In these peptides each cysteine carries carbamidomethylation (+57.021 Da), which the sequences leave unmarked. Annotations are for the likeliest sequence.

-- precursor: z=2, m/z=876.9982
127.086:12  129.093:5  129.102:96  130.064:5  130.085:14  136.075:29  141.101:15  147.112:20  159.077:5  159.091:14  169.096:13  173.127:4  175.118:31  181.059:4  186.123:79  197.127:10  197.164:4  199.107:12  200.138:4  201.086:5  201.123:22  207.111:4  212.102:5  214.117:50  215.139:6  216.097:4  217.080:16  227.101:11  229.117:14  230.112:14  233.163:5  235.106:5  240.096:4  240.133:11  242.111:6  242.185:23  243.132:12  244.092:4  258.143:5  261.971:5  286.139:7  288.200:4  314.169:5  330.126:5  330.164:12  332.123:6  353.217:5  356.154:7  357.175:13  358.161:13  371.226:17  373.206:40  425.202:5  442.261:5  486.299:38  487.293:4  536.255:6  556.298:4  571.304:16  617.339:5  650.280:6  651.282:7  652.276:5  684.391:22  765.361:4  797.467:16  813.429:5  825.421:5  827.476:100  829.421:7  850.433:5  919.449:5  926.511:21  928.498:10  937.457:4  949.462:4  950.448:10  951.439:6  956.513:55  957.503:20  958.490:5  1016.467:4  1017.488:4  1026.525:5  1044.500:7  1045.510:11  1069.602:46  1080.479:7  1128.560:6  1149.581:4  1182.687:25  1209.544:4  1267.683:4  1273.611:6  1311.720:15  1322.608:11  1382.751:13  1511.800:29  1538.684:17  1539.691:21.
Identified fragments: 175.118 y1 +R, 288.200 y2 +I, 486.299 y4 +PT, 617.339 y5 +M, 827.476 y7 +PL, 956.513 y8 +E, 1069.602 y9 +L, 1182.687 y10 +L, 1311.720 y11 +E, 1382.751 y12 +A, 1511.800 y13 +E, 242.185 b2 +LK, 371.226 b3 +E, 442.261 b4 +A, 571.304 b5 +E, 684.391 b6 +L, 797.467 b7 +L, 926.511 b8 +E, 1267.683 b11 +PLM, 353.217 b3-H2O, 314.169 int AEL, 330.126 int EAE
Top hit: LKEAELLEPLMPTIR (high, 99%)
Modified residues: none; Molecular formula: C79H137N19O23S; Calculated mass: 1751.9855 Da; Mass error: -2.1 ppm; Explained intensity: 36%; Cleavages seen: 11 of 14; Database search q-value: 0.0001; Source protein: Coatomer subunit beta (TRIADDRAFT_22765, B3RRM9); Protein positions: 128-142

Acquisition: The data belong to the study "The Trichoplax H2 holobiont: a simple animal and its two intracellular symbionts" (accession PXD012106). The sample originates from Trichoplax sp. H2. The sample: material: whole animals. Proteolytic enzyme: trypsin. Run on Q Exactive, fragmented with HCD.